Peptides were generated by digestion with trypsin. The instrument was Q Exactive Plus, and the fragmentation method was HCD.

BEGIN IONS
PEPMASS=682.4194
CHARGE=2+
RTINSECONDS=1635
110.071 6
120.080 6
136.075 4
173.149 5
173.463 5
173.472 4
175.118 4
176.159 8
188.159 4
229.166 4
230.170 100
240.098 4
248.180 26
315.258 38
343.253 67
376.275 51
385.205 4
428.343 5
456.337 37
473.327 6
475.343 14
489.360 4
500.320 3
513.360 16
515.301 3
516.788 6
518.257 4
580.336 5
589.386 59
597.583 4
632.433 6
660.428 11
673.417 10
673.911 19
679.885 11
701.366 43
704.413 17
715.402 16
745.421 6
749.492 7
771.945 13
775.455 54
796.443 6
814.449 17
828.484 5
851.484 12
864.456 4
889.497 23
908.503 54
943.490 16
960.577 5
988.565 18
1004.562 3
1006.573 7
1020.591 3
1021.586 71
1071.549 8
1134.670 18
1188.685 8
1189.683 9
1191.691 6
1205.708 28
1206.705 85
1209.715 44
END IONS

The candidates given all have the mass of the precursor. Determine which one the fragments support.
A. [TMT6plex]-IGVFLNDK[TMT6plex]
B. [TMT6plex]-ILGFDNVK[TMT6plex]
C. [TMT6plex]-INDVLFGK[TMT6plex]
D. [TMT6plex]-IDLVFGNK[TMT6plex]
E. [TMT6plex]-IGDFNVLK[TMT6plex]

Choice B ([TMT6plex]-ILGFDNVK[TMT6plex]). Matched b and y fragment ions: 4 for A, 14 for B, 4 for C, 4 for D and 6 for E.

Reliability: 0.99
What each peak is: 120.080 [imm F], 230.170 [cleaved tag], 315.258 [a1], 343.253 [b1], 376.275 [y1], 428.343 [a2], 456.337 [b2], 475.343 [y2], 513.360 [b3], 589.386 [y3], 632.433 [a4], 660.428 [b4], 673.417 [parent-H2O(2+)], 673.911 [parent-NH3(2+)], 704.413 [y4], 775.455 [b5], 851.484 [y5], 889.497 [b6], 908.503 [y6], 988.565 [b7], 1004.562 [y7-NH3], 1021.586 [y7]